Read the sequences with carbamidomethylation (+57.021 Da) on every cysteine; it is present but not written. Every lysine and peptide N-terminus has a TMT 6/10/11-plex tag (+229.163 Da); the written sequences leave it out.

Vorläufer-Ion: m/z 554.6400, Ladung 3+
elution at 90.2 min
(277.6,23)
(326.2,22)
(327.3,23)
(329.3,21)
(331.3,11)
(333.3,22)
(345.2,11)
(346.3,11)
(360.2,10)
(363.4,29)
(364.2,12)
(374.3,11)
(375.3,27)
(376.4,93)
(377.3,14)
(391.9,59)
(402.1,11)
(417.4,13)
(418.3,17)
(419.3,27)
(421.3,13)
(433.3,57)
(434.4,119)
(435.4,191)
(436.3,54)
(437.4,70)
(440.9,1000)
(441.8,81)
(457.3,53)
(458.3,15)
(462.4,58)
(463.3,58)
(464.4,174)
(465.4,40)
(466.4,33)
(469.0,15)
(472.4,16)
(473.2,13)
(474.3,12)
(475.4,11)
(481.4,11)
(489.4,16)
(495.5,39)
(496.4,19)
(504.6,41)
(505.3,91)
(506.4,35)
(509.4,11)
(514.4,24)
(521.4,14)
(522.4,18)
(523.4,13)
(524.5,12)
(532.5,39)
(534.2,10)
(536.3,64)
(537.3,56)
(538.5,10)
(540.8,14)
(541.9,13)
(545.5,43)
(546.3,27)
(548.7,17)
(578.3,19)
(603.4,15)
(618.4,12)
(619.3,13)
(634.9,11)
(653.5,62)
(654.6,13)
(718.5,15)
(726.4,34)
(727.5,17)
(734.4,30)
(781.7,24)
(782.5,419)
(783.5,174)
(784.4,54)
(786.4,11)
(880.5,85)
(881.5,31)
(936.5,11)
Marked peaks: 514.4 is y_4, 726.4 is y_6, 880.5 is y_8, 440.9 is y_8²⁺, 505.3 is y_9²⁺, 457.3 is b_2, 653.5 is b_4, 782.5 is b_5, 536.3 is b_3-H2O, 458.3 is b_2 isotope, 654.6 is b_4 isotope, 727.5 is y_6 isotope, 881.5 is y_8 isotope
Likeliest peptide: QVPVEPGPDPELR (confidence 99%)
Elemental formula: C71[13C]4H121N18[15N]O23 | Share of listed intensity explained: 45% | Bond coverage: 5 of 12 | Protein match: Reduced folate transporter (SLC19A1, P41440) | Order not fixed by the main ion series: Q1-V2, P3-V4, P6-G7, P8-D9, P10-R13

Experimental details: The sample was obtained from Homo sapiens. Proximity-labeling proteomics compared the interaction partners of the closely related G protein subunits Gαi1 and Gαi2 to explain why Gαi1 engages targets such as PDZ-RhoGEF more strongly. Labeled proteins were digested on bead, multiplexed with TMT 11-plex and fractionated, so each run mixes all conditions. Proteins were digested with trypsin. Note that the data were acquired on Orbitrap Fusion with CID fragmentation. The fragment scans are low resolution (about ±0.5 m/z).